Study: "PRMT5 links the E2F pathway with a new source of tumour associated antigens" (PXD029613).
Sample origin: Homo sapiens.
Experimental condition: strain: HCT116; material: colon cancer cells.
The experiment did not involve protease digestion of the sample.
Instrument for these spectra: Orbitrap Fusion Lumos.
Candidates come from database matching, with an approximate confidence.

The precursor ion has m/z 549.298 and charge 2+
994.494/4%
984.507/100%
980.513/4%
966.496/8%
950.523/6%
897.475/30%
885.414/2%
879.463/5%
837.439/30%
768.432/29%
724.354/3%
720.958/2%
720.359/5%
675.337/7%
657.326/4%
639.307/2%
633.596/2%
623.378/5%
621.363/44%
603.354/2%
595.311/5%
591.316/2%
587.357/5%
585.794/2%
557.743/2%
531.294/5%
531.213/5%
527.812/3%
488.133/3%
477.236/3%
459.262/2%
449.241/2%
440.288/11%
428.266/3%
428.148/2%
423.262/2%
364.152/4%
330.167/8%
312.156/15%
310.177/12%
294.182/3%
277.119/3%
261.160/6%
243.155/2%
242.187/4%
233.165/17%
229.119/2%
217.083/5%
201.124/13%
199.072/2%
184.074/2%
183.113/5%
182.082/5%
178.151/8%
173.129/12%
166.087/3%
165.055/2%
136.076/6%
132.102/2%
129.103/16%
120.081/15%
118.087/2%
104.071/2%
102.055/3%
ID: ISEFPTLKY
Chance of being right: 99%
PTMs: none
Molecular formula: C53H80N10O15
Calculated monoisotopic mass: 1096.5805 Da
Cleavages seen: 7 of 8
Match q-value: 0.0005
Species: Homo sapiens
Observed mass: 1096.581 Da
Explained peaks:
imm. E 102.055
imm. F 120.081
imm. Y 136.076
a2 173.129
y1 182.082
b2-H2O 183.113
internal-SE-H2O 199.072
b2 201.124
internal-SE 217.083
internal-LK 242.187
internal-EF 277.119
y2 310.177
b3-H2O 312.156
b3 330.167
internal-SEF 364.152
y3 423.262
internal-PTLK 440.288
y7(2+) 449.241
internal-FPTL 459.262
b4 477.236
y5-H2O 603.354
y5 621.363
b6-H2O 657.326
b6 675.337
y6 768.432
y7-H2O 879.463
y7 897.475
y8-H2O 966.496
y8 984.507
Further peaks fit a co-eluting peptide: FLLEKGYEV (2+, m/z 549.30): y1 118.087, b2 261.160, y5 595.311, y6 724.354, y7 837.439, y8 950.523, b8 980.513